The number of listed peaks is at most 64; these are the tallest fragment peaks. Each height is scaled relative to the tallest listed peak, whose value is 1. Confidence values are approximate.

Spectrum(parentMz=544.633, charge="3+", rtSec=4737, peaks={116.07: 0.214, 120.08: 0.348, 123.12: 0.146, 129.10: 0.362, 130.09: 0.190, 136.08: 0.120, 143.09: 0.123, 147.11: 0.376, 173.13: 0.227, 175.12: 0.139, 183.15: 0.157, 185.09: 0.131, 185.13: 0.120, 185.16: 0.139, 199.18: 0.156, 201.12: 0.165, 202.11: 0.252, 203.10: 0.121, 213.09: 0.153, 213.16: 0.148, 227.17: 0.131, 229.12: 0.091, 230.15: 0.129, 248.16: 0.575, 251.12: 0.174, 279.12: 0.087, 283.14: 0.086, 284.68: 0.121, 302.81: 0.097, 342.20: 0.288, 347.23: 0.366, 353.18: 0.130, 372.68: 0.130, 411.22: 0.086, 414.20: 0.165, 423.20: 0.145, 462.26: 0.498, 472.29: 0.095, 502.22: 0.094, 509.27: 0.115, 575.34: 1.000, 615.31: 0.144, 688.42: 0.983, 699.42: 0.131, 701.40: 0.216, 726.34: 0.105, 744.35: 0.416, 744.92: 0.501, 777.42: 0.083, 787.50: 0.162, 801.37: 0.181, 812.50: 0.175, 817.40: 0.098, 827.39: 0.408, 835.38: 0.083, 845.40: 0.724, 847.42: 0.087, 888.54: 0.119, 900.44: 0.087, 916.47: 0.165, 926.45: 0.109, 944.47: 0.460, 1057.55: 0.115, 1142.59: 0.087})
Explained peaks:
ion	m/z
y(1) +K	147.11
y(2) +T	248.16
y(3) +V	347.23
y(4) +D	462.26
y(5) +L	575.34
y(6) +I	688.42
y(7) +V	787.50
y(8) +T	888.54
y(12)++	701.40
y(13)++ +S	744.92
b(4)	502.22
b(5) +L	615.31
b(6) +E	744.35
b(6)++	372.68
b(7) +T	845.40
b(7)++	423.20
b(8) +V	944.47
b(9) +I	1057.55
y(1)-H2O	129.10
y(1)-NH3	130.09
y(2)-H2O	230.15
b(2)-H2O	213.09
b(6)-H2O	726.34
b(7)-H2O	827.39
b(7)-H2O++	414.20
b(8)-H2O	926.45
a(1)	116.07
a(2)	203.10
a(7)	817.40
a(8)	916.47
internal TV-CO	173.13
internal VI-CO	185.16
internal IL-CO	199.18
internal TV	201.12
internal VI	213.16
internal IL	227.17
internal LD	229.12
internal ILD	342.20
Best match: (ac)-TSDRLETVILDVTK (strong, 85%)
Calculated monoisotopic mass: 1630.8778 Da
Share of listed intensity explained: 75%
Backbone bonds with an ion: 12 of 13
Measured neutral mass: 1630.877 Da
Order not shown by the fragments: D3-R4

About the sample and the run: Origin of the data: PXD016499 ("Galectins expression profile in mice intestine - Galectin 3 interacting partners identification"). Origin (species): Mus musculus. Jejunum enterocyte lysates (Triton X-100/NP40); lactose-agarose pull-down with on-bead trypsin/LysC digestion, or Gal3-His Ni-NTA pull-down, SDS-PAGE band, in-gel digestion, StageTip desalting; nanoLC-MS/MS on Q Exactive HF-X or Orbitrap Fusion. Proteolytic enzyme: trypsin. Note that fragmentation was by HCD.